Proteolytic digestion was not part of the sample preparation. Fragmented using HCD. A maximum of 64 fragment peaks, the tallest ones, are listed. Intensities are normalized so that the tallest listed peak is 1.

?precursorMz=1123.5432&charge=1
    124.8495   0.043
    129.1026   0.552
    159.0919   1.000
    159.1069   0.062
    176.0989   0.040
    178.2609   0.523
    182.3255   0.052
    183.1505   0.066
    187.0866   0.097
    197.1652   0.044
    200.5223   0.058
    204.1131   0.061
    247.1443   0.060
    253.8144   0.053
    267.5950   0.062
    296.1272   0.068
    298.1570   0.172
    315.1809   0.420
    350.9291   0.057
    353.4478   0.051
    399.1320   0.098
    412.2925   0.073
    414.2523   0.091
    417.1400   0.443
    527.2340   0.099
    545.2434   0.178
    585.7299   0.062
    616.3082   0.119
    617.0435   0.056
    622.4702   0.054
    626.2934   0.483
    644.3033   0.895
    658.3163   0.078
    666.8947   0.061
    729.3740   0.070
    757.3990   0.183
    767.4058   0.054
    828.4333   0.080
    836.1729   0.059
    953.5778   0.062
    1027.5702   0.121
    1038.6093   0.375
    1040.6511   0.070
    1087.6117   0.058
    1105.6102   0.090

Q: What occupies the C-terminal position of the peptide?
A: Y, tyrosine.

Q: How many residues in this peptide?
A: 9 amino acid residues.

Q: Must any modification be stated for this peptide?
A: No reportable modification.

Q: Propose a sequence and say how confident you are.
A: {"DDWKVIANY": "confident, 99%"}

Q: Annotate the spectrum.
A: 296.1272 is y2 | 417.1400 is b3 | 545.2434 is b4 | 644.3033 is b5 | 757.3990 is b6 | 828.4333 is b7 | 527.2340 is b4-H2O | 626.2934 is b5-H2O | 414.2523 is WKV internal | 159.0919 is immonium W

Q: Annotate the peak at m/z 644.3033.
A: The signal at m/z 644.3033 is annotated b5: the first 5 residues (DDWKV), charge 1+.

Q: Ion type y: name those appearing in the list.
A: y2.

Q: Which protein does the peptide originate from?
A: Transcriptional activator Myb (MYB, P10242), residues 61 to 69.